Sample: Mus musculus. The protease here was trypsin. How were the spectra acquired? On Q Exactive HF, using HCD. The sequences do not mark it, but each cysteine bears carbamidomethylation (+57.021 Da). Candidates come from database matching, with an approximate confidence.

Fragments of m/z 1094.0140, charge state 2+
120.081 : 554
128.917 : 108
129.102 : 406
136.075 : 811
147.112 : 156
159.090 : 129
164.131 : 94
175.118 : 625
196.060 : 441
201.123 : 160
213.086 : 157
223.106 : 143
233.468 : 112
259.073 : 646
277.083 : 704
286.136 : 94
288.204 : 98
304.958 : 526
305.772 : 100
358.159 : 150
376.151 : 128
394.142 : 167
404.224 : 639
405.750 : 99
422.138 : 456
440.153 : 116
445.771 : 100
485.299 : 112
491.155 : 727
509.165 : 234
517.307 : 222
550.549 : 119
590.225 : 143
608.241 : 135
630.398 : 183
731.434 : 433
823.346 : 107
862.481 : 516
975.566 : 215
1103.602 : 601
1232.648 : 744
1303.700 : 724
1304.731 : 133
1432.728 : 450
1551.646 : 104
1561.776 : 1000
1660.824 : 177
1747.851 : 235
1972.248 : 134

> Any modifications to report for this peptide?
Modified: yes (oxidation on M2).

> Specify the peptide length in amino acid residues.
19 amino acid residues.

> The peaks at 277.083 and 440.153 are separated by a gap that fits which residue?
With a residue mass of 163.063, tyrosine (Y) matches the gap of 163.070.

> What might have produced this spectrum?
EM[Oxidation]YSVEEAEQLMTLISAAR (confidence 99%)

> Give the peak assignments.
175.118 y1 +R, 404.224 y4 +SAA, 517.307 y5 +I, 630.398 y6 +L, 731.434 y7 +T, 862.481 y8 +M, 975.566 y9 +L, 1103.602 y10 +Q, 1232.648 y11 +E, 1303.700 y12 +A, 1432.728 y13 +E, 1561.776 y14 +E, 1660.824 y15 +V, 1747.851 y16 +S, 277.083 b2 +EM[Oxidation], 440.153 b3 +Y, 213.086 b2-64, 259.073 b2-18, 376.151 b3-64, 422.138 b3-18, 509.165 b4-18, 608.241 b5-18, 201.123 int(IS), 358.159 int(VEE), 136.075 imm Y